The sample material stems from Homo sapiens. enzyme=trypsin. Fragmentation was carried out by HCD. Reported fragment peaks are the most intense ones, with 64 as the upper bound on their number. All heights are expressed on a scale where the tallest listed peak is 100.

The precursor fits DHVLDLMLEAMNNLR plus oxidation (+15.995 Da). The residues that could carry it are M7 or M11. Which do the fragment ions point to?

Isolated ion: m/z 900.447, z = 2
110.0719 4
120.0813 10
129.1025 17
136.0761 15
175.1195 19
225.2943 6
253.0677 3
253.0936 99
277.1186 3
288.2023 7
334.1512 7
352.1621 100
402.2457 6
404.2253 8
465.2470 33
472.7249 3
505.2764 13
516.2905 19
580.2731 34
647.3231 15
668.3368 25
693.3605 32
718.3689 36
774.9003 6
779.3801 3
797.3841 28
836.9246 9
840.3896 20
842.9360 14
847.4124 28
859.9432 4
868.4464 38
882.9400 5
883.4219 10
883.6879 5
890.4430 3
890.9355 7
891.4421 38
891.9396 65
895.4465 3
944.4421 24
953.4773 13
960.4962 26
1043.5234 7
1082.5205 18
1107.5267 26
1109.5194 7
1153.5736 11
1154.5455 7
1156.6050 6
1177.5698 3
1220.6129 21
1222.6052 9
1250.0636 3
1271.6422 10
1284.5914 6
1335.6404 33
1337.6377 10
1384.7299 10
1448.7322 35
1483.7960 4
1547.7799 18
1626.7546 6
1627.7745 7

The modification sits at M7, so the peptide is DHVLDLM(ox)LEAMNNLR. The fragment evidence, y6 at 718.3689, y7 at 847.4124 and y8 at 960.4962, agrees with M7 but not with M11.

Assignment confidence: 99%
Marked peaks: Imm-H = 110.0719, y1 = 175.1195, b2 = 253.0936, y2 = 288.2023, b3-H2O = 334.1512, b3 = 352.1621, y3 = 402.2457, b4 = 465.2470, y4 = 516.2905, b5 = 580.2731, y5 = 647.3231, b6 = 693.3605, y6 = 718.3689, b7 = 840.3896, y14²⁺ = 842.9360, y7 = 847.4124, p-CH4SO²⁺ = 868.4464, p-H2O²⁺ = 891.4421, p-NH3²⁺ = 891.9396, b8 = 953.4773, y8 = 960.4962, b9 = 1082.5205, y9 = 1107.5267, y10 = 1220.6129, y11-CH4SO = 1271.6422, b11 = 1284.5914, y11 = 1335.6404, y12-CH4SO = 1384.7299, y12 = 1448.7322, y13-CH4SO = 1483.7960, y13 = 1547.7799